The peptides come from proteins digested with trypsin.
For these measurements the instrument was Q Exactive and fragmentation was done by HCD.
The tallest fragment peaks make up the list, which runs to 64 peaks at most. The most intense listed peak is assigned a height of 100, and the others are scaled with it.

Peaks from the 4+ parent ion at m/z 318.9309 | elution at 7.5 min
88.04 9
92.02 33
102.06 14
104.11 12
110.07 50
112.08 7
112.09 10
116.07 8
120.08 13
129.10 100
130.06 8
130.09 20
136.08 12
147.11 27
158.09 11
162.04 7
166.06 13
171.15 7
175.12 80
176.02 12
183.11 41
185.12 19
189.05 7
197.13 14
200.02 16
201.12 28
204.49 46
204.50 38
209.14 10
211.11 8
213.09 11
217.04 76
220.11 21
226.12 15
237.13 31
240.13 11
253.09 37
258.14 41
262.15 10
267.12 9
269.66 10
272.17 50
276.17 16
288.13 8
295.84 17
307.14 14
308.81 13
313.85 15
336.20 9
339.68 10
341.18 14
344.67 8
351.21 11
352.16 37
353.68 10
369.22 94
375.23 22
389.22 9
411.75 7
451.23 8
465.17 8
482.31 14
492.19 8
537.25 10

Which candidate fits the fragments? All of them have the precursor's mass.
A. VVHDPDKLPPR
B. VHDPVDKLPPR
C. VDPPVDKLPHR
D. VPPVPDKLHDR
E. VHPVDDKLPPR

VVHDPDKLPPR, labeled A.

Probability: 98%
Annotation:
175.12: y1
272.17: y2
369.22: y3
185.12: y3^2
482.31: y4
411.75: y7^2
336.20: b3
451.23: b4
226.12: b4^2
158.09: y1-NH3
351.21: y3-H2O
171.15: a2
341.18: PDK internal
352.16: VHD internal
465.17: HDPD internal
88.04: imm D
110.07: imm H
112.09: imm R-NH3